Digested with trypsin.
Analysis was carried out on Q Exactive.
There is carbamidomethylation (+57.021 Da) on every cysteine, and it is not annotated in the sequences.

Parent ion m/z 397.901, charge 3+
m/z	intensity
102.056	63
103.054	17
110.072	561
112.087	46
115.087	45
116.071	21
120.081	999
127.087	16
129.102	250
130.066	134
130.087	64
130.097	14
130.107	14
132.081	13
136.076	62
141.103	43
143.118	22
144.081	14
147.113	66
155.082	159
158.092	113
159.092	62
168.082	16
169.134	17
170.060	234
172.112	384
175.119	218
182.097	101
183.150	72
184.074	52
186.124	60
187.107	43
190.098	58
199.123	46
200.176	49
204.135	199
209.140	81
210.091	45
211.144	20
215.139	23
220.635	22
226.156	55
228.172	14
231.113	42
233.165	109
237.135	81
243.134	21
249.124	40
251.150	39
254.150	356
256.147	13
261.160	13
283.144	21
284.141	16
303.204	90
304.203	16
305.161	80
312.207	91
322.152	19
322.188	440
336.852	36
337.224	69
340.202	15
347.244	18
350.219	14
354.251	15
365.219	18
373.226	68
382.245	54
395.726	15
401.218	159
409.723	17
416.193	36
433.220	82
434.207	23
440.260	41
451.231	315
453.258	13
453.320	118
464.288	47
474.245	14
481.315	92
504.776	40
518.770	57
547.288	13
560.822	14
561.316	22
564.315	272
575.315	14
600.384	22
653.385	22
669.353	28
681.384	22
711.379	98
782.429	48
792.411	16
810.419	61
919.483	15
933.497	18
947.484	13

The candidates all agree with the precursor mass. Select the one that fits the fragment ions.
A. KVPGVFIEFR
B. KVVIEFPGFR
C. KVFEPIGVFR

The answer is A. Matched b and y ions stand at 8 for A, 3 for B and 3 for C.

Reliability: high
Peak annotations: 175.119 y1, 322.188 y2, 451.231 y3, 564.315 y4, 711.379 y5, 228.172 b2, 382.245 b4, 481.315 b5, 158.092 y1-NH3, 305.161 y2-NH3, 433.220 y3-H2O, 434.207 y3-NH3, 547.288 y4-NH3, 211.144 b2-NH3, 365.219 b4-NH3, 464.288 b5-NH3, 200.176 a2, 354.251 a4, 453.320 a5, 254.150 int(VPG), 401.218 int(PGVF), 102.056 immonium E, 112.087 immonium R-NH3, 120.081 immonium F